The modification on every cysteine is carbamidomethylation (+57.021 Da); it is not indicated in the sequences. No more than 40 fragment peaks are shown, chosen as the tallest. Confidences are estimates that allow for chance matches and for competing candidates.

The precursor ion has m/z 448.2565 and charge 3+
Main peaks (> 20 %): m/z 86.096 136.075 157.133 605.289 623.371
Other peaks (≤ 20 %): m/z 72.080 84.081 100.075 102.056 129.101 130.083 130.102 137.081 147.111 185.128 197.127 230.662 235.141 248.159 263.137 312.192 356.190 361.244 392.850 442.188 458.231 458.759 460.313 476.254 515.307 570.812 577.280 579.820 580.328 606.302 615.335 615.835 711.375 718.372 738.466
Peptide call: LAELLEEELKR
Assignment confidence: 0.65
Next best: LAWRIPEKSDK (0.05)
Different peptides fit this precursor.
Precursor neutral mass: 1341.748 Da
What each peak is under the best match: 458.759 y7(2+), 515.307 y8(2+), 579.820 y9(2+), 615.335 y10(2+), 185.128 b2, 570.812 y9-H2O(2+), 157.133 a2, 84.081 Imm-K-NH3, 86.096 Imm-L/I, 102.056 Imm-E, 615.835 y10(2+) iso1
Further peaks fit a co-eluting peptide: KFEAEIYVLTK (3+, m/z 447.59): 147.111 y1, 248.159 y2, 361.244 y3, 460.313 y4, 476.254 b4, 605.289 b5, 623.371 y5, 718.372 b6

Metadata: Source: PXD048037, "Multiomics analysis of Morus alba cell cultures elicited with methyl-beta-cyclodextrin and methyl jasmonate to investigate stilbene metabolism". Sample species: Morus alba. Morus alba cell suspension cultures were elicited with methyl-beta-cyclodextrin plus methyl jasmonate to study stilbene biosynthesis. Elicited and control cultures were sampled over a time course, and label-free proteomics was run at 24, 48 and 72 hours alongside RNA-seq used to reannotate the genome. Experimental condition: material: suspension culture cells; extract: total protein, phenol extraction, tryptic digest; treatment: control (unelicited); time: 72 h. The enzyme used for digestion was trypsin. Acquisition details: instrument 6550 iFunnel Q-TOF LC/MS, fragmentation CID.